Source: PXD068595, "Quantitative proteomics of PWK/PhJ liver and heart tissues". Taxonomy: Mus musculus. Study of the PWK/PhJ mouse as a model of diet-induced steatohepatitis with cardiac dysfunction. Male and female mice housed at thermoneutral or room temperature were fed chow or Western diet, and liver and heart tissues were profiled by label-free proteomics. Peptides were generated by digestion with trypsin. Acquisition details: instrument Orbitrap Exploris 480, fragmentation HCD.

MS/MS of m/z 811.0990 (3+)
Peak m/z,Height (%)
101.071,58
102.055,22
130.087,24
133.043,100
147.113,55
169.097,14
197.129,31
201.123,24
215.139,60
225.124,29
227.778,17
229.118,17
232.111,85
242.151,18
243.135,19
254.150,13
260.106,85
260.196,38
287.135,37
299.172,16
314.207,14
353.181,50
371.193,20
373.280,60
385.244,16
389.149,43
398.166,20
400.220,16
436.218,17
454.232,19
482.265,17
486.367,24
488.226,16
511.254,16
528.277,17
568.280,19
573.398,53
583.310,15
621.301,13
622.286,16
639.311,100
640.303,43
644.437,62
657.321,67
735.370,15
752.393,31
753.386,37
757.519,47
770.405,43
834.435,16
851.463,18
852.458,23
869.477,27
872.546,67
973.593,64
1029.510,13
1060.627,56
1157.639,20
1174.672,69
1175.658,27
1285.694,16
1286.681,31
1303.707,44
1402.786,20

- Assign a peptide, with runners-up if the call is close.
  ELQTNALVC(cam)VENSTDLASILIK [99%]

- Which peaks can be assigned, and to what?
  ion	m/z
y(1)	147.113
y(2)	260.196
y(3)	373.280
y(4)	486.367
y(5)	573.398
y(6)	644.437
y(7)	757.519
y(8)	872.546
y(9)	973.593
y(10)	1060.627
y(11)	1174.672
y(12)	1303.707
y(13)	1402.786
b(2)	243.135
b(3)	371.193
b(6)	657.321
b(7)	770.405
b(8)	869.477
b(9)	1029.510
y(1)-NH3	130.087
y(6)-NH3++	314.207
y(11)-NH3	1157.639
y(12)-H2O	1285.694
y(12)-NH3	1286.681
b(2)-H2O	225.124
b(3)-H2O	353.181
b(4)-H2O	454.232
b(5)-H2O	568.280
b(6)-H2O	639.311
b(6)-NH3	640.303
b(7)-H2O	752.393
b(7)-NH3	753.386
b(8)-H2O	851.463
b(8)-NH3	852.458
a(1)	102.055
a(2)	215.139
internal SI	201.123
internal VE	229.118
internal VC(cam)-CO	232.111
internal LQ	242.151
internal VC(cam)	260.106
internal TNA	287.135
internal NAL	299.172
internal LASI	385.244
internal C(cam)VE	389.149
internal TNAL	400.220
immonium Q	101.071
immonium C(cam)	133.043

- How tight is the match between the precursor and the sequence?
  Theory gives m/z 811.0965; the error is then +3.1 ppm.

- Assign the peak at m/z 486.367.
  The signal at m/z 486.367 is annotated y(4): the last 4 residues (ILIK), charge 1+.